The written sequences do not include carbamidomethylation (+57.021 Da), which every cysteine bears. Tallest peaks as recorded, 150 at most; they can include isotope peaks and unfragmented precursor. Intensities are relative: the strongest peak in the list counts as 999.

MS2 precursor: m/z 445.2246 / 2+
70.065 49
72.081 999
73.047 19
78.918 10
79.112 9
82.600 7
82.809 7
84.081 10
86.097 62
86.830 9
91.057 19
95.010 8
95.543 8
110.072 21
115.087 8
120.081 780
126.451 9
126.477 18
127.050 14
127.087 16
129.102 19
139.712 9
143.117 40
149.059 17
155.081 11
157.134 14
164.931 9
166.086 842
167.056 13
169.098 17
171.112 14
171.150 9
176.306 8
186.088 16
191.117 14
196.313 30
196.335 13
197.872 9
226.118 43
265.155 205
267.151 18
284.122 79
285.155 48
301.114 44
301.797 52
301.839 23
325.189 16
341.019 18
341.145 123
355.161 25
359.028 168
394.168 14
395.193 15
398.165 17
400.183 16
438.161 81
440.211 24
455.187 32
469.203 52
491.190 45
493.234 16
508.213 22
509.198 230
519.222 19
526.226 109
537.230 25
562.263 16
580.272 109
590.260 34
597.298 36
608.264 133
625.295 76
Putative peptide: GPADNAVVF
Chance of being right: 99%
Competing matches: none found
PTMs: none
Mass error: +0.6 ppm
Source protein: alpha-amylase (SMACR_03618, A0A8S9A1M9)
Position in protein: 423-431
Species: Sordaria macrospora
Neutral mass: 888.435 Da
Labelled peaks:
- Imm-V, 72.081
- y1, 166.086
- Imm-F, 120.081
- b6-NH3, 509.198
- y2, 265.155
- b7-NH3, 608.264
- b4, 341.145
- b6, 526.226
- b5-NH3, 438.161
- int. PAD, 284.122
- b7, 625.295
- int. PADNA, 469.203
- Imm-P, 70.065
- int. NAV, 285.155
- int. ADN, 301.114
- b3, 226.118
- int. AV-CO, 143.117
- a7, 597.298
- b5, 455.187
- b6-H2O, 508.213
- int. PADN, 398.165
- int. PA, 169.098
- a2, 127.087
- int. NA, 186.088
- int. DNAV, 400.183
- int. AV, 171.112
- b2, 155.081

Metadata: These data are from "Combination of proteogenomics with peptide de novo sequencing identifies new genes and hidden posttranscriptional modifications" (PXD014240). The sample originates from Sordaria macrospora. Conditions of this sample: strain: R19027 (wild type); genotype: wild type; genome: PRJNA391581; material: mycelium; time: 7 days; medium: BMM liquid medium; method: trypsin digestion, pH 8. Protease used: trypsin.